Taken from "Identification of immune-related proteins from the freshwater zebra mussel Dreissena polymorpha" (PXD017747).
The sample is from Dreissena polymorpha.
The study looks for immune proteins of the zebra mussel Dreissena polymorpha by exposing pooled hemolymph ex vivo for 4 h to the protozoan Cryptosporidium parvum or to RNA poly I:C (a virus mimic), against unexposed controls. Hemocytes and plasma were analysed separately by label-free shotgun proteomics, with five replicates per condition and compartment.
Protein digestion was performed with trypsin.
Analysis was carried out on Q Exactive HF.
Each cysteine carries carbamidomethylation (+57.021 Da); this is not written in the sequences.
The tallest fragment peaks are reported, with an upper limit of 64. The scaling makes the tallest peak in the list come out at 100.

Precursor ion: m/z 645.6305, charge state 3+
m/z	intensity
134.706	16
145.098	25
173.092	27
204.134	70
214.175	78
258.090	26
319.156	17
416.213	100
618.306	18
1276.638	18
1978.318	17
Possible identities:
1. ATGNEDAPCKTTATTPDGK - probable
Modifications: only the fixed ones
Elemental formula: C77H127N23O33S
Calculated mass: 1933.8687 Da
Precursor mass error: +0.5 ppm
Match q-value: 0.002
Protein: Uncharacterized protein (DPMN_118122, A0A9D4JN80)
Residues: 1749-1767
Species: Dreissena polymorpha
What each peak is: 145.098 (a2), 173.092 (b2), 204.134 (y2), 258.090 (PC internal), 319.156 (y3), 416.213 (y4), 618.306 (y6), 1276.638 (y12)